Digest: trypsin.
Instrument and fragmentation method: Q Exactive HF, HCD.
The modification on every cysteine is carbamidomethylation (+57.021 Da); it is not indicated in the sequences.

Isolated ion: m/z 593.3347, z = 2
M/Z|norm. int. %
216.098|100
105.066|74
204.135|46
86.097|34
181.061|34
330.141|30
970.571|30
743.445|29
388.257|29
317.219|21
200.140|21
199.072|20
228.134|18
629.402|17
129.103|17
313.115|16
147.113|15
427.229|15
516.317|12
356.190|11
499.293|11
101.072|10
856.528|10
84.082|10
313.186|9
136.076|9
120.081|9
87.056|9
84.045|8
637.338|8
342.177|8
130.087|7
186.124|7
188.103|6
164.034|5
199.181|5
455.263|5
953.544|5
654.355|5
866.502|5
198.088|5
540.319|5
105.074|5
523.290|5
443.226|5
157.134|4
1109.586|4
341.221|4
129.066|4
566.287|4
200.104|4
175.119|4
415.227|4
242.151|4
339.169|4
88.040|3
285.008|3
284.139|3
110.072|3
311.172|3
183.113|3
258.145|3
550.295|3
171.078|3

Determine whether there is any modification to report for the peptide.
No, none to report.

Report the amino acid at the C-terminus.
Lysine, i.e. K.

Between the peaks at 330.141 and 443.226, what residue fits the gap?
The residue matching the gap of 113.085 is leucine or isoleucine (L/I), residue mass 113.084.

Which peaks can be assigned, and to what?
{"y1 +K": 147.11, "y2 +G": 204.14, "y3 +L": 317.22, "y4 +A": 388.26, "y5 +Q": 516.32, "y6 +L": 629.40, "y7 +N": 743.45, "y8 +I": 856.53, "y9 +N": 970.57, "b2 +SQ": 216.10, "b3 +N": 330.14, "b4 +I": 443.23, "y1-H2O": 129.10, "y1-NH3": 130.09, "y2-H2O": 186.12, "y5-NH3": 499.29, "y9-NH3": 953.54, "b2-H2O": 198.09, "b2-NH3": 199.07, "b3-NH3": 313.12, "a2": 188.10, "internal QA": 200.10, "internal NI-CO": 200.14, "internal NI": 228.13, "internal LQ": 242.15, "internal LQA": 313.19, "internal INL": 341.22, "internal NIN": 342.18, "internal NLQA": 427.23, "internal NINL": 455.26, "imm Q-NH3": 84.05, "imm K-NH3": 84.08, "imm L/I": 86.10, "imm N": 87.06, "imm Q": 101.07}

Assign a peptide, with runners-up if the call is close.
{"SQNINLQALGK": 0.99}

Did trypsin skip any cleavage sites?
No missed sites.

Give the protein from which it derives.
CUB_2 domain-containing protein (irg-8, H2L0Q1, Caenorhabditis elegans), residues 135 to 145; number of other genes with the same peptide: 1.